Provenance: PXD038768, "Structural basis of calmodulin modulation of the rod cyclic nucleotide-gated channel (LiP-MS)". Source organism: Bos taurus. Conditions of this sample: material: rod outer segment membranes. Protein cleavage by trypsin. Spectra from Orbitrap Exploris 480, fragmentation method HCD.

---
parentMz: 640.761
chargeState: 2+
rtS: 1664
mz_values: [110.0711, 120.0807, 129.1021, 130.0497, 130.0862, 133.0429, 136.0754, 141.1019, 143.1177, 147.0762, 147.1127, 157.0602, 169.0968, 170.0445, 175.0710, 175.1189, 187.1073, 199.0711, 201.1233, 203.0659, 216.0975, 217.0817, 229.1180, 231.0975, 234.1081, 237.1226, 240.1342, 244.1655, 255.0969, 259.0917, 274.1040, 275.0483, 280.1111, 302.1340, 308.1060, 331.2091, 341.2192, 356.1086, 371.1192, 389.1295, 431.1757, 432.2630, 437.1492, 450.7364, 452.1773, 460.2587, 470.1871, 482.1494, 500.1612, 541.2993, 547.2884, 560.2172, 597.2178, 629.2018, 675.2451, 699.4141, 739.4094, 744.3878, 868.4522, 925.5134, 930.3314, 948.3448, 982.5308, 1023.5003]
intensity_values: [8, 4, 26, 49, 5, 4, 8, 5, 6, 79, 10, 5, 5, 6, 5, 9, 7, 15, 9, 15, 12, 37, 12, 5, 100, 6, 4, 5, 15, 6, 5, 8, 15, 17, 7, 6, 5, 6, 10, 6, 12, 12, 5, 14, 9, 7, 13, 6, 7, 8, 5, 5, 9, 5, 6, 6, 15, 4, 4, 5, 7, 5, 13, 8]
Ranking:
1) SDVEEDGDTVSQ, 99%
Mods: none | Formula: C49H77N13O27 | Theoretical neutral mass: 1279.5052 Da | Explained intensity: 53% | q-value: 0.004 | From protein: Calnexin (CANX, A7Z066) | Position in protein: 555-566 | Precursor neutral mass: 1279.507 Da | Cleavage: one end was not made by the enzyme | Order taken from the database: S1-D2, G7-T9
Marked peaks:
- 147.0762: y1
- 234.1081: y2
- 203.0659: b2
- 302.1340: b3
- 431.1757: b4
- 560.2172: b5
- 675.2451: b6
- 948.3448: b9
- 130.0497: y1-NH3
- 216.0975: y2-H2O
- 217.0817: y2-NH3
- 930.3314: b9-H2O
- 175.0710: a2
- 169.0968: internal VS-H2O
- 187.1073: internal VS
- 201.1233: internal TV
- 229.1180: internal VE
- 231.0975: internal EE-CO
- 259.0917: internal EE
- 274.1040: internal GDT
- 389.1295: internal DGDT